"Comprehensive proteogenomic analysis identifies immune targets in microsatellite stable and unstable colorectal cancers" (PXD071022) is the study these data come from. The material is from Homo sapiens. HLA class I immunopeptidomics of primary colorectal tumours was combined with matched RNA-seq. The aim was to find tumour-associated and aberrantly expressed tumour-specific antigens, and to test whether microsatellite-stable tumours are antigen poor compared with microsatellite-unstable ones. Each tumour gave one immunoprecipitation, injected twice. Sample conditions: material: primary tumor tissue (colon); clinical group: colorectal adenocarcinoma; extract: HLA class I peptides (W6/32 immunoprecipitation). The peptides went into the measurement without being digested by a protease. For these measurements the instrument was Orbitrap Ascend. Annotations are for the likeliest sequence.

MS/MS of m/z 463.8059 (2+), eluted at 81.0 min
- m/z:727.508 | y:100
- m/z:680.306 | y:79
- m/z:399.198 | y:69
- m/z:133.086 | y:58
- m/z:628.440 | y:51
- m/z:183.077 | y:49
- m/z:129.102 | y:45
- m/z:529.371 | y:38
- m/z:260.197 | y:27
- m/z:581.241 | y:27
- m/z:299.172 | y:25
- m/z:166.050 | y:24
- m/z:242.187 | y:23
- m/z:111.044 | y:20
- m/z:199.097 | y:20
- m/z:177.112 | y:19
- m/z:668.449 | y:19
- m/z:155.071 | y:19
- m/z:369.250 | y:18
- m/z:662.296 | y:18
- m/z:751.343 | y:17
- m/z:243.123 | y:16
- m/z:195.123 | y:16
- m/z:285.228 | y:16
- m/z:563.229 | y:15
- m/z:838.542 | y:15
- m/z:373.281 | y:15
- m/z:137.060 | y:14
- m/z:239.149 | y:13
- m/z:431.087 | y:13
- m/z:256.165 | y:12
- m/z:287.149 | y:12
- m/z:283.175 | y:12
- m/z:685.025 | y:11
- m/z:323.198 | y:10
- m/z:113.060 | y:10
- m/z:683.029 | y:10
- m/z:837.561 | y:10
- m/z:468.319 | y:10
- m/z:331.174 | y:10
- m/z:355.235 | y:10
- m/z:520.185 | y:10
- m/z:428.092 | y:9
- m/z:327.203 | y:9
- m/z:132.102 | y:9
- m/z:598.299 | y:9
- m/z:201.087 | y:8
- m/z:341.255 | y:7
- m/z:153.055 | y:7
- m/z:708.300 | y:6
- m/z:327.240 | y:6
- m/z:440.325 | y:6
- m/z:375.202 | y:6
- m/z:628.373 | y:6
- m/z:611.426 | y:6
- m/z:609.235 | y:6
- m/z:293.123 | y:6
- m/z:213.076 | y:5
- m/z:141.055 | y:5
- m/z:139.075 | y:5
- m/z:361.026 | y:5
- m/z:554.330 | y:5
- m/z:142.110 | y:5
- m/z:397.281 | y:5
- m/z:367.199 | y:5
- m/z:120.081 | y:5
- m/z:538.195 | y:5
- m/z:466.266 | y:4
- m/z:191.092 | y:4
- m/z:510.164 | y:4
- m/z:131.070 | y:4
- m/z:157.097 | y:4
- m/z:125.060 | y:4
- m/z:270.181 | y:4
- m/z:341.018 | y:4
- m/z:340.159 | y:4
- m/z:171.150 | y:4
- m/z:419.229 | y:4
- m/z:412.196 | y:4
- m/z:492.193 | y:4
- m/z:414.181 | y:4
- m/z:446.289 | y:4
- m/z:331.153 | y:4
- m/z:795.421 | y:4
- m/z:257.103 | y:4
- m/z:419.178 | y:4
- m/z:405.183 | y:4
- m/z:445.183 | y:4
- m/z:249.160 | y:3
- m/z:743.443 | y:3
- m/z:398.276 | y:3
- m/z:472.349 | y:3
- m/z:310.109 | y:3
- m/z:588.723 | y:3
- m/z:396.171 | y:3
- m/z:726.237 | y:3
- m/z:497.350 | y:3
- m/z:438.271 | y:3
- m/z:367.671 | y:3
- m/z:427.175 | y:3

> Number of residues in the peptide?
The peptide is 9 residues long.

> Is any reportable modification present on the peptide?
No.

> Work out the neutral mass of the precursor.
First m/z − 1.00728, then × 2: 925.597 Da.

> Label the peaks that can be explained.
mz,ion
132.102,y1
183.077,b2-NH3
242.187,y2-H2O
256.165,VVG internal
260.197,y2
270.181,GVL internal
299.172,b3
327.203,QVV internal
341.255,VLK internal
355.235,VVGV internal
369.250,VGVL internal
373.281,y3
398.276,GVLK internal
472.349,y4
529.371,y5
554.330,b6
628.440,y6
727.508,y7
838.542,y8-NH3

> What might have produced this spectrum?
AQVVGVLKI (0.99)

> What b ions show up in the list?
b3 and b6.

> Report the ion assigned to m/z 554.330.
m/z 554.330 is assigned as b6, that is, the first 6 residues (AQVVGV), charge 1+.